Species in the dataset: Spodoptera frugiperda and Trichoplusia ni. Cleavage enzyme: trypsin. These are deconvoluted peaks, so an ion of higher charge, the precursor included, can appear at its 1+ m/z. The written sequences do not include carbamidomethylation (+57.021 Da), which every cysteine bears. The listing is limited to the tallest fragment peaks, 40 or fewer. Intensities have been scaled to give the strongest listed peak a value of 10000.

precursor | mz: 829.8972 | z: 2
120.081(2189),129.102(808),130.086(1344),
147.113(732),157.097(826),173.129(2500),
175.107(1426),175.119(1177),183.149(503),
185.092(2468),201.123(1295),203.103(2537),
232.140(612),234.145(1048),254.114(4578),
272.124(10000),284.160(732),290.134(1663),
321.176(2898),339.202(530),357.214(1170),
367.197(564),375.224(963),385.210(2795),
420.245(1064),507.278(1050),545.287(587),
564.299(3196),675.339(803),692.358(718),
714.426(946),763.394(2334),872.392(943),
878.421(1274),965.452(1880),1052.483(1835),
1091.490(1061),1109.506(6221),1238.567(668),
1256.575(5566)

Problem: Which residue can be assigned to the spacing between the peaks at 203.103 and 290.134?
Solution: The two peaks differ by 87.031; this matches serine (S), residue mass 87.032.

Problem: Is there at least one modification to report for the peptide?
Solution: No.

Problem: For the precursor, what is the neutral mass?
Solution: 1657.780 Da, the result of (m/z minus 1.00728) times 2.

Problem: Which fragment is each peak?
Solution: {"120.081": "F immonium", "129.102": "y_1-18", "130.086": "y_1-17", "147.113": "y_1", "173.129": "int(SI-28)", "175.107": "a_2", "185.092": "b_2-18", "201.123": "int(SI)", "203.103": "b_2", "234.145": "y_2", "272.124": "b_3-18", "290.134": "b_3", "321.176": "y_3", "385.210": "b_4-18", "420.245": "y_4", "507.278": "y_5", "564.299": "y_6", "692.358": "y_7", "763.394": "y_8", "878.421": "y_9", "965.452": "y_10", "1052.483": "y_11", "1091.490": "y_12-18", "1109.506": "y_12", "1238.567": "y_13-18", "1256.575": "y_13"}

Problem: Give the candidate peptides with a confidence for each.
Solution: TTSIFGSSDAQGSVSSK [confident]

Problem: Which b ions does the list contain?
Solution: b2 and b3.

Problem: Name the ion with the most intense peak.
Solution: At m/z 272.124: b_3-18, corresponding to the first 3 residues (TTS), charge 1+ after loss of water.